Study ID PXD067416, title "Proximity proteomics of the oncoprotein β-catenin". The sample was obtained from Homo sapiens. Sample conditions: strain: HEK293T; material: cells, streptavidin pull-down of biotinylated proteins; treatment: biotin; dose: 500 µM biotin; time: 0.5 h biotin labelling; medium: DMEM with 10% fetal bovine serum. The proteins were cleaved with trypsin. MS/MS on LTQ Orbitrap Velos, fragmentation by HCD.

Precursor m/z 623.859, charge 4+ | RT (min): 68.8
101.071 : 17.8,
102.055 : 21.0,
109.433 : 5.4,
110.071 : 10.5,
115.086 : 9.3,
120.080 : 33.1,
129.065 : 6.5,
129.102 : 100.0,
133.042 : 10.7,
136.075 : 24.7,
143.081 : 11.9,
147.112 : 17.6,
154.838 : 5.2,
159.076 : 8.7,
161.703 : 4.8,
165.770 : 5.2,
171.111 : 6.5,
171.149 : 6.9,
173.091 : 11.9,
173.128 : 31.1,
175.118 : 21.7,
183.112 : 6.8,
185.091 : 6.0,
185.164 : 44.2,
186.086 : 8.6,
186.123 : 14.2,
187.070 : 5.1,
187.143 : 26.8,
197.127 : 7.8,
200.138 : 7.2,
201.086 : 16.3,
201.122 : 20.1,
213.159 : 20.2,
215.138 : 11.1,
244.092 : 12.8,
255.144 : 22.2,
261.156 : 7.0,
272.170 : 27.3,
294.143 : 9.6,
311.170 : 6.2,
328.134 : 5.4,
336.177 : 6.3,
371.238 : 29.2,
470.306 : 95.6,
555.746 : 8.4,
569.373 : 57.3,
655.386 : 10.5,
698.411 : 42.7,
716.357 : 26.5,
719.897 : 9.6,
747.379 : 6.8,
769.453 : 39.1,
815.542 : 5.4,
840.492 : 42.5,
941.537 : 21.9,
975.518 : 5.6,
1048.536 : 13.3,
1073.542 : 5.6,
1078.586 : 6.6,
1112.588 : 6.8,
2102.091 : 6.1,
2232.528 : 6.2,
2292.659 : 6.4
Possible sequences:
1) VIGKGGKTVNELQNLTAAEVVVPR, strong
Modifications: none
Molecular formula: C109H190N32O34
Theoretical neutral mass: 2491.4122 Da
Explained intensity: 63%
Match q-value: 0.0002
Protein: Insulin-like growth factor 2 mRNA-binding protein 1 (IGF2BP1, Q9NZI8)
Assigned peaks:
ion	m/z
Imm-Q	101.071
Imm-E	102.055
int AA-CO	115.086
int AA	143.081
int IG	171.111
int TA	173.091
int TV-CO	173.128
y1	175.118
int TV-H2O	183.112
a2	185.164
y3 2+	186.123
int LT-CO	187.143
int VP	197.127
int AE	201.086
int TV	201.122
b2	213.159
int LT	215.138
int NE	244.092
y2-NH3	255.144
y2	272.170
y3	371.238
y4	470.306
y5	569.373
y6	698.411
b14 2+	719.897
y7	769.453
y8	840.492
y9	941.537